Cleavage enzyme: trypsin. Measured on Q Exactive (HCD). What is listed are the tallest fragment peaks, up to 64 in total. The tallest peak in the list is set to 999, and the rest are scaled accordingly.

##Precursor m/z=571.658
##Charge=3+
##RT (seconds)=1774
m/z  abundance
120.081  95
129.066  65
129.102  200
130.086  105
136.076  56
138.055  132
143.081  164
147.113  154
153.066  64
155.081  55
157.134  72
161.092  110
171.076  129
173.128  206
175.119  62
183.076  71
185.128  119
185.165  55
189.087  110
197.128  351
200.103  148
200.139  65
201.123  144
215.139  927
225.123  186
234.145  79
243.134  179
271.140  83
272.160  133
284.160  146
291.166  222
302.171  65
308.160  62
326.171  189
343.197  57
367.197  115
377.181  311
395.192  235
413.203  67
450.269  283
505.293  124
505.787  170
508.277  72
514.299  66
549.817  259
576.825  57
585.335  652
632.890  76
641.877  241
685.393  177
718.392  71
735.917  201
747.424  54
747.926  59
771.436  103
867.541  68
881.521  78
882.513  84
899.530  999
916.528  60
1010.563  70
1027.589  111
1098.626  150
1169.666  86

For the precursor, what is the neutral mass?
A neutral mass of 1711.952 Da follows from (m/z − 1.00728) × 3.

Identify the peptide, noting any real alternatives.
ELTSLAAQPIRLEGSK
Probability correct: 99%

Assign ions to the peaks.
y1-H2O = 129.102 | y1-NH3 = 130.086 | internal AA = 143.081 | y1 = 147.113 | internal LA-CO = 157.134 | internal TS-CO = 161.092 | internal TS-H2O = 171.076 | internal SL-CO = 173.128 | internal LA = 185.128 | internal TS = 189.087 | internal AQ = 200.103 | internal SL = 201.123 | a2 = 215.139 | b2-H2O = 225.123 | y2 = 234.145 | b2 = 243.134 | internal AAQ = 271.140 | internal SLA = 272.160 | internal LTS-H2O = 284.160 | y3 = 291.166 | internal LTS = 302.171 | b3-H2O = 326.171 | internal SLAA = 343.197 | b4-H2O = 413.203 | y8^2+ = 450.269 | y9-H2O^2+ = 505.293 | y9-NH3^2+ = 505.787 | y9^2+ = 514.299 | y10^2+ = 549.817 | y11-NH3^2+ = 576.825 | y11^2+ = 585.335 | y12^2+ = 641.877 | y13^2+ = 685.393 | y14^2+ = 735.917 | y8-H2O = 881.521 | y8 = 899.530 | y9-NH3 = 1010.563 | y9 = 1027.589 | y10 = 1098.626 | y11 = 1169.666

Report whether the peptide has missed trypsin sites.
Cleavage did not occur after R11; the total is 1.

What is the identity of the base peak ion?
At m/z 899.530: y8, corresponding to the last 8 residues (PIRLEGSK), charge 1+.

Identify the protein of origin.
Toluene tolerance protein Ttg2 (VSAL_I0508, B6EMB2), residues 198 to 213.